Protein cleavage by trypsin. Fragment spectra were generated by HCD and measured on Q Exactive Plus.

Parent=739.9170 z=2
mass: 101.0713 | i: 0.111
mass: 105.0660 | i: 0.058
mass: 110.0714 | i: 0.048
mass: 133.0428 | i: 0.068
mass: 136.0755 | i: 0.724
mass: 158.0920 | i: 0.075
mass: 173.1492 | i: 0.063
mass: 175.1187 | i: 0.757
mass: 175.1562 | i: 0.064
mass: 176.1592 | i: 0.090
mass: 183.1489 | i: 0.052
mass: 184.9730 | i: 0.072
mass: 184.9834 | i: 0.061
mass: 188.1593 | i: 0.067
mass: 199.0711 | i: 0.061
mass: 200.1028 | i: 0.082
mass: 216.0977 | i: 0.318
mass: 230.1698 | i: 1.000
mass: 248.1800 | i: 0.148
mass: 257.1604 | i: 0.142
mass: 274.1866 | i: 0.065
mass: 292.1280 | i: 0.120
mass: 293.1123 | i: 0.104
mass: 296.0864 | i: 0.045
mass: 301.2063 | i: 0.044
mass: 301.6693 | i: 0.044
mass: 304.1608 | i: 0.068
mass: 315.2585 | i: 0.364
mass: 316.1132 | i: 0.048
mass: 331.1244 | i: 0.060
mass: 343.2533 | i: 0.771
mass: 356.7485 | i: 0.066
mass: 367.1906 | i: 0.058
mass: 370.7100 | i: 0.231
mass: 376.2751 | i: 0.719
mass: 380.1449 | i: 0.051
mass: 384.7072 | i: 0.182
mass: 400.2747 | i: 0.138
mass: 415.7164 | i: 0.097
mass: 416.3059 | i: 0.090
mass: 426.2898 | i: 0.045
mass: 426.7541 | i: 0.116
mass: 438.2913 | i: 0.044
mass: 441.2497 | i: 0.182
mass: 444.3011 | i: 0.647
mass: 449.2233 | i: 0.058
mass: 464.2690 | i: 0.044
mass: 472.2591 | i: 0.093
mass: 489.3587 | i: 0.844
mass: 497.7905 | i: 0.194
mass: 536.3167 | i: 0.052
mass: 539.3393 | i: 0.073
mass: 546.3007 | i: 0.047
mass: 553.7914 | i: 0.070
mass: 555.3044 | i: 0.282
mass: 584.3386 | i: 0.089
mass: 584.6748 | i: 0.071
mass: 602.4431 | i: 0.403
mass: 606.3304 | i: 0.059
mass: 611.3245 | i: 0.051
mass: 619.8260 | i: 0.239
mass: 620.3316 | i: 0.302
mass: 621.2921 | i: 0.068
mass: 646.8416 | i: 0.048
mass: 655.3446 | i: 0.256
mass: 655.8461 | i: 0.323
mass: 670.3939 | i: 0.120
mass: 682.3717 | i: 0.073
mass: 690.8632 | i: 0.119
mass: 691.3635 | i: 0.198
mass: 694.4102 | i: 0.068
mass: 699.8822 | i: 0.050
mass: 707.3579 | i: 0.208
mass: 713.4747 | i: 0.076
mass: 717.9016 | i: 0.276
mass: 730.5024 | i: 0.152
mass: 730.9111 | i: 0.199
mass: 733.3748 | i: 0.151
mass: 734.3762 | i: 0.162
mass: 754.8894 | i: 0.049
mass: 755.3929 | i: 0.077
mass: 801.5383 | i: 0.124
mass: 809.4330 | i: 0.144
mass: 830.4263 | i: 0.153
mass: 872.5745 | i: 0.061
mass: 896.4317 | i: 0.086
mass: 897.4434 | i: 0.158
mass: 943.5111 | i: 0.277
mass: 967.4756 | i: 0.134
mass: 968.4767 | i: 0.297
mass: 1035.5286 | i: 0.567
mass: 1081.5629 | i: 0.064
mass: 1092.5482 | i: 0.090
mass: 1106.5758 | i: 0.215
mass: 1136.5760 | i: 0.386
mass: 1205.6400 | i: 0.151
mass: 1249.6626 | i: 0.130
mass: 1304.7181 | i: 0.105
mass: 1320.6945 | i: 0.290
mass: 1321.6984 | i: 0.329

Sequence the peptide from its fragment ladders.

The precursor appears at m/z 739.9170 with charge 2+; its neutral mass is 1477.819 Da.

Series: y; read from: C-terminus; start: water plus a proton (19.018):
y1 175.1187: +156.1009 = R
y2 274.1866: +99.0679 = V
y4 536.3167: +262.1301 = a gap that fits V + Y (order open)
y6 809.4330: +273.1163 = a gap that fits C(+57.02) + L/I, or S + W (order open)
y8 1035.5286: +226.0956 = a gap that fits E + P (order open)
y9 1136.5760: +101.0474 = T
MH+ - last y ion: 342.25 = L/I with the terminal +229.16

Reading from the N-terminal end, the b series starts at a proton (1.007):
b1 343.2533: +342.2460 = L/I with the terminal +229.16
b2 444.3011: +101.0478 = T
b4 670.3939: +226.0928 = a gap that fits E + P (order open)
b5 830.4263: +160.0324 = C(+57.02)
b6 943.5111: +113.0848 = L/I
b7 1106.5758: +163.0647 = Y
b8 1205.6400: +99.0642 = V
b9 1304.7181: +99.0781 = V
The whole peptide (MH+ - H2O) lies 156.10 above the last b ion, matching R

Combined: (tmt)-LT<gap 226.0928>C(cam)LYVVR. These steps give only the mass of each gap. L = Leu or Ile.

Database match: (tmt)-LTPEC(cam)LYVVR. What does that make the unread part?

226.0928 Da is PE, whose residues add up to 226.095.
Calculated mass 1477.817 Da; observed 1477.819 Da.

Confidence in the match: 99%
Explained peaks:
175.1187: y1
274.1866: y2
536.3167: y4
809.4330: y6
1035.5286: y8
1136.5760: y9
343.2533: b1
444.3011: b2
670.3939: b4
830.4263: b5
943.5111: b6
1106.5758: b7
1205.6400: b8
1304.7181: b9
158.0920: y1-NH3
257.1604: y2-NH3
426.2898: b2-H2O
315.2585: a1
416.3059: a2
730.9111: prec-H2O++
133.0428: immonium C(cam)
136.0755: immonium Y
230.1698: whole tag